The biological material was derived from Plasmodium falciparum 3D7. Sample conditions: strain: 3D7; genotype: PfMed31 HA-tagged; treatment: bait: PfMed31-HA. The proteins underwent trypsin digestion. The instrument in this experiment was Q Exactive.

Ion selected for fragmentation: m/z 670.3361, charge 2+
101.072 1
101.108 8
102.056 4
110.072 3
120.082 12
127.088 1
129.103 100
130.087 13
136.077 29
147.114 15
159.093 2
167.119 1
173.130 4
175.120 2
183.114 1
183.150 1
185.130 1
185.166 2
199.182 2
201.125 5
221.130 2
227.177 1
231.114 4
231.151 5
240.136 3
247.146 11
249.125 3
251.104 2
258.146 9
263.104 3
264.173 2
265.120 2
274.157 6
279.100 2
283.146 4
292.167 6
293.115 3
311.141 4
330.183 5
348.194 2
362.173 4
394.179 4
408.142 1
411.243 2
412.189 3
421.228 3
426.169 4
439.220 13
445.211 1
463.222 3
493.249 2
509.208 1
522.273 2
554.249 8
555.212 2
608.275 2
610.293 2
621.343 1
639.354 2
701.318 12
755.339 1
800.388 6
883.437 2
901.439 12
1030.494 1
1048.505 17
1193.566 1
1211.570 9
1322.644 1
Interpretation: KYFTVFDYEK (prob. 0.90)
Modified residues: none | Calculated mass: 1338.6496 Da | Precursor mass error: +6.0 ppm | Intensity explained: 88% | Backbone bonds with an ion: 7 of 9 | Taxon: Plasmodium falciparum | Measured neutral mass: 1338.658 Da | Order taken from the database: F3-T4, Y8-E9
Peak annotations:
147.114	y1
439.220	y3
554.249	y4
701.318	y5
800.388	y6
1048.505	y8
1211.570	y9
292.167	b2
639.354	b5
1193.566	b9
129.103	y1-H2O
130.087	y1-NH3
258.146	y2-H2O
1030.494	y8-H2O
274.157	b2-H2O
421.228	b3-H2O
522.273	b4-H2O
621.343	b5-H2O
883.437	b7-H2O
101.108	a1
264.173	a2
411.243	a3
173.130	int(TV-CO)
183.114	int(TV-H2O)
201.125	int(TV)
221.130	int(FT-CO)
231.114	int(FT-H2O)
247.146	int(VF)
249.125	int(FT)
251.104	int(DY-CO)
263.104	int(FD)
265.120	int(YE-CO)
279.100	int(DY)
283.146	int(YF-CO)
293.115	int(YE)
311.141	int(YF)
330.183	int(FTV-H2O)
348.194	int(FTV)
362.173	int(VFD)
394.179	int(YFT-H2O)
408.142	int(DYE)
412.189	int(YFT)
426.169	int(FDY)
463.222	int(TVFD)
555.212	int(FDYE)
102.056	E immonium
120.082	F immonium
136.077	Y immonium